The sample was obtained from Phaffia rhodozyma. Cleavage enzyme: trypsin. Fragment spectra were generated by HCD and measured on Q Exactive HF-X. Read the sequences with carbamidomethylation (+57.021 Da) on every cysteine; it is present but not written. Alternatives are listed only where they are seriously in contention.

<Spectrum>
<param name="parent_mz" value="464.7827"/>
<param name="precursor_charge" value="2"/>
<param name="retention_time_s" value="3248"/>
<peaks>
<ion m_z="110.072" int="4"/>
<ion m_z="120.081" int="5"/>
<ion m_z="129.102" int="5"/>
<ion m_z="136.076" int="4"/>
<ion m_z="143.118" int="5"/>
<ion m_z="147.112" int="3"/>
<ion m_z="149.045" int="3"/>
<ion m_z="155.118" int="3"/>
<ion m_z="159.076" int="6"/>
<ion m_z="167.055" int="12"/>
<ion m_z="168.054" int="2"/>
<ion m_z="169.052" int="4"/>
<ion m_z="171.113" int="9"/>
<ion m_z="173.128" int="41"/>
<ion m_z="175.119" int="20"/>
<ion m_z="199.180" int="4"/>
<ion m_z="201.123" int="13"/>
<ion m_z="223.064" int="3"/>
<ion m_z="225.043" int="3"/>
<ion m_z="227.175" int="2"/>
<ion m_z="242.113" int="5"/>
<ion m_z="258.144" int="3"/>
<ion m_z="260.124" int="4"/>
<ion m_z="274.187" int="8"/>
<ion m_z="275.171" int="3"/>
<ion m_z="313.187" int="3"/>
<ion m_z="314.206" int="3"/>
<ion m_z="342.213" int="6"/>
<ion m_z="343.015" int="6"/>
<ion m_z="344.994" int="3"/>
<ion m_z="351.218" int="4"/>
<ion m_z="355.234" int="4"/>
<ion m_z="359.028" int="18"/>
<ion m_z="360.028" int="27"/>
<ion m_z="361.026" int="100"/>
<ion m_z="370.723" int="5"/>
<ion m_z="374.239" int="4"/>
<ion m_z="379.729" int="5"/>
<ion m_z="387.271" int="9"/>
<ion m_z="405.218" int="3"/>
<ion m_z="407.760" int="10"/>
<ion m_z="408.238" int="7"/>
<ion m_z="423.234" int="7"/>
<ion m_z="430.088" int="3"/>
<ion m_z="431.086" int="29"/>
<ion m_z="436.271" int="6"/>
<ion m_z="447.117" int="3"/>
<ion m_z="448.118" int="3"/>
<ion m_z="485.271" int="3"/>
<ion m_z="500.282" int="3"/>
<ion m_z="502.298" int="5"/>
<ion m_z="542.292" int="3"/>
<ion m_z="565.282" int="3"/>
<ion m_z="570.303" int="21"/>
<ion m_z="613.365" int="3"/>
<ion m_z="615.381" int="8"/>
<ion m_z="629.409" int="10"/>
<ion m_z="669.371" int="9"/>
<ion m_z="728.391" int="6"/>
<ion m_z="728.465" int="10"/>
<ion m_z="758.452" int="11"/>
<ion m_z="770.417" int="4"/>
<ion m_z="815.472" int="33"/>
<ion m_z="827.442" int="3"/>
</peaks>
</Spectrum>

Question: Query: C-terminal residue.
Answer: R (arginine).

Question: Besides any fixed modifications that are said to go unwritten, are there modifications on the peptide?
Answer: Yes, the following: a diglycine remnant of ubiquitin on K4.

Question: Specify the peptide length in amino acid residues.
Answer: A total of 7 residues.

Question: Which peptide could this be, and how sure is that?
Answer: LGEK[+114.0429]IVR
Match confidence: 99%
Could also be: nothing close

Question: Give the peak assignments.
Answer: y1 (175.119) | y2 (274.187) | y3 (387.271) | y4 (629.409) | y5 (758.452) | y5++ (379.729) | y6 (815.472) | y6++ (408.238) | b2 (171.113) | b4 (542.292) | y5-H2O++ (370.723) | a2 (143.118) | int EK[+114.0429]I (485.271)

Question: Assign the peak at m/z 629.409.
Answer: The peak at m/z 629.409 is y4: the last 4 residues (KIVR), charge 1+.

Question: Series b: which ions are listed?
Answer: b2 and b4.

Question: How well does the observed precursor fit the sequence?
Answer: Referenced to the computed m/z of 464.7824, the error is +0.7 ppm.

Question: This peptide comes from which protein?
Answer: Alpha-1,3-glucosyltransferase (A0A0F7SYB2), residues 737 to 743.